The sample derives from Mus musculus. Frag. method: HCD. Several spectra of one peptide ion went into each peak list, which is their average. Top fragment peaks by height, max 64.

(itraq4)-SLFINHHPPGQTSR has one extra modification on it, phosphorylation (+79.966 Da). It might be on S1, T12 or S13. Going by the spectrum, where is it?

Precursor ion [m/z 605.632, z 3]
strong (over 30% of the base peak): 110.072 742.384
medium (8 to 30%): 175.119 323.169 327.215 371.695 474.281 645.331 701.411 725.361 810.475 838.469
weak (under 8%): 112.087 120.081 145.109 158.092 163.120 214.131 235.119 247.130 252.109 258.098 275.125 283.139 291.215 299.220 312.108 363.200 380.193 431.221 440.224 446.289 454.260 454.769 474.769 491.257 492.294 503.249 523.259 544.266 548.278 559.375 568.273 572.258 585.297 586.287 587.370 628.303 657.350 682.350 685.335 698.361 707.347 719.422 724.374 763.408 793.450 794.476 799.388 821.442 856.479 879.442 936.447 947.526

y7^2 at 371.695, y6 at 645.331 and y7 at 742.384 can be matched with the modification on S1, but not with it on T12. Compatible with y7^2 at 371.695, y6 at 645.331 and y7 at 742.384: S1. Not compatible: S13. The location is S1: (itraq4)-S(ph)LFINHHPPGQTSR.

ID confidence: 99%
Marked peaks:
mz,ion
175.119,y1 +R
363.200,y3 +TS
491.257,y4 +Q
548.278,y5 +G
645.331,y6 +P
323.169,y6^2
742.384,y7 +P
371.695,y7^2
879.442,y8 +H
440.224,y8^2
312.108,b1 +(itraq4)-S(ph)
572.258,b3 +LF
799.388,b5 +IN
936.447,b6 +H
158.092,y1-NH3
628.303,y6-NH3
724.374,y7-H2O
725.361,y7-NH3
431.221,y8-H2O^2
327.215,b2-H3PO4
474.281,b3-H3PO4
587.370,b4-H3PO4
701.411,b5-H3PO4
838.469,b6-H3PO4
544.266,a3
235.119,internal HP
247.130,internal HH-CO
252.109,internal NH
275.125,internal HH
283.139,internal PGQ
380.193,internal PPGQ
568.273,internal PPGQTS
110.072,imm H
112.087,imm R-NH3
120.081,imm F
145.109,cleaved tag